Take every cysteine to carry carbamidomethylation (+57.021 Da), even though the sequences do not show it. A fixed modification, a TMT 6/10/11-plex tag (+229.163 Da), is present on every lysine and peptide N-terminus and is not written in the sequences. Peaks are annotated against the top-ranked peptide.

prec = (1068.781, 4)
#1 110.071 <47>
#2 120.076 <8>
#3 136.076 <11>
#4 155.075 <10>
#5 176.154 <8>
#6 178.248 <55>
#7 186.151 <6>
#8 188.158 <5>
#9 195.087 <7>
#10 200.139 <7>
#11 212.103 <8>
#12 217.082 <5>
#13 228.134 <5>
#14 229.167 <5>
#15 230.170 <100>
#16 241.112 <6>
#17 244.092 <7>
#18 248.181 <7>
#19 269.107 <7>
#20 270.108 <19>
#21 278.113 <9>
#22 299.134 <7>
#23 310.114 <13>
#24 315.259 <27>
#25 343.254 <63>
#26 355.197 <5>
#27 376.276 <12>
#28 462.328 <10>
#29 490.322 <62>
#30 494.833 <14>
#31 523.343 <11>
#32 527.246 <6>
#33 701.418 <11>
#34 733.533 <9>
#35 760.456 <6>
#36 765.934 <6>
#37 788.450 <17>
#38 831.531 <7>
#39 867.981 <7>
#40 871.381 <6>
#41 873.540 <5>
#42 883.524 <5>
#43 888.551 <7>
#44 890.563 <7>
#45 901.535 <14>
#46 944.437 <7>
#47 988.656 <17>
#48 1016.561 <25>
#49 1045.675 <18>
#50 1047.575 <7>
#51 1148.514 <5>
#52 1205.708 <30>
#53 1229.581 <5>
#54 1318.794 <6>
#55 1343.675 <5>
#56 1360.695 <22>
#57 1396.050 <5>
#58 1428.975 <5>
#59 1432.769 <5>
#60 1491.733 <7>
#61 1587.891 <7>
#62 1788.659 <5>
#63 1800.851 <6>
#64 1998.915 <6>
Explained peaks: 110.071 -> immonium H | 136.076 -> immonium Y | 195.087 -> internal HG | 200.139 -> internal NI-CO | 212.103 -> internal PN | 217.082 -> internal TD | 228.134 -> internal NI | 230.170 -> cleaved tag | 241.112 -> internal MH-CO | 244.092 -> internal DQ | 269.107 -> internal MH | 270.108 -> internal GPD | 278.113 -> internal YN | 299.134 -> internal PNS | 310.114 -> internal HGD | 315.259 -> a1 | 343.254 -> b1 | 376.276 -> y1 | 462.328 -> a2 | 490.322 -> b2 | 494.833 -> y5(2+) | 523.343 -> y6(2+) | 527.246 -> internal PNSLD | 701.418 -> b4 | 733.533 -> y2 | 760.456 -> a5 | 765.934 -> y10(2+) | 788.450 -> b5 | 867.981 -> y12(2+) | 873.540 -> a6 | 883.524 -> b6-H2O | 901.535 -> b6 | 944.437 -> b15(2+) | 988.656 -> y5 | 1016.561 -> b7 | 1045.675 -> y6 | 1205.708 -> y7 | 1318.794 -> y8 | 1343.675 -> b10-NH3 | 1360.695 -> b10 | 1491.733 -> b11 | 1587.891 -> y11 | 1800.851 -> b14 | 1998.915 -> b16-H2O
Sequence: LFPNSLDQTDMHGDSEYNIMFGPDICGPGTKK
Match confidence: 0.99
Bond coverage: 19 of 31 | Protein: Calreticulin (CALR, P27797) | Measured neutral mass: 4271.095 Da

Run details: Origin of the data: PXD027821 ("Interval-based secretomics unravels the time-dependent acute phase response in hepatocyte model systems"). The sample was sourced from Homo sapiens. Experimental condition: material: secretome (cell culture supernatant). Proteins were subjected to digestion with trypsin. MS/MS acquired on Q Exactive.